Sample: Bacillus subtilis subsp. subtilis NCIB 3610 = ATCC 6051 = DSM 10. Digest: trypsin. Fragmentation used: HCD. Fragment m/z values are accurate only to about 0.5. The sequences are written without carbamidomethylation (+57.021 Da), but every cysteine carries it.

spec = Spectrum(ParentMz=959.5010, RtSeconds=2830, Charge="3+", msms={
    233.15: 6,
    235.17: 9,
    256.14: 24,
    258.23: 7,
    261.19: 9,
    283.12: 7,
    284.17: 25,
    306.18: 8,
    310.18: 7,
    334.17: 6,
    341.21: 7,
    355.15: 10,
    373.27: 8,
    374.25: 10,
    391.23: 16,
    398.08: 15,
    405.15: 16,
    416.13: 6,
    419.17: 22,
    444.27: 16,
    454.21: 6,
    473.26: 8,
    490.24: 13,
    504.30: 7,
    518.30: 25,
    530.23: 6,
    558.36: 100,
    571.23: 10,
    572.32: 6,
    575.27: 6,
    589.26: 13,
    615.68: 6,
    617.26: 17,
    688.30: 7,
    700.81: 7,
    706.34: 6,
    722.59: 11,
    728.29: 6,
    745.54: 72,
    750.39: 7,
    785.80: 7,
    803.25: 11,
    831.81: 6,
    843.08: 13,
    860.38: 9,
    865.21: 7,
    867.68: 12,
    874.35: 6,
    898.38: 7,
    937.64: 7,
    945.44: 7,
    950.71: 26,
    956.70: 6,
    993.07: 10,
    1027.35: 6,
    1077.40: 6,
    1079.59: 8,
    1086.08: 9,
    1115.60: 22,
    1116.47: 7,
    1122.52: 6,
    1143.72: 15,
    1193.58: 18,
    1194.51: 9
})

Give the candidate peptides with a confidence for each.
AIVIGHDWGGAVAWHLASTRPEYLEK [near certain]

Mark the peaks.
256.14 (a3); 258.23 (y2-H2O); 284.17 (b3); 341.21 (y5²⁺); 454.21 (b5); 688.30 (b7-H2O); 706.34 (b7); 722.59 (y12²⁺); 785.80 (b15²⁺); 993.07 (y18²⁺); 1086.08 (y19²⁺); 1122.52 (y9); 1143.72 (y20²⁺); 1193.58 (y10); 1194.51 (y10 iso1)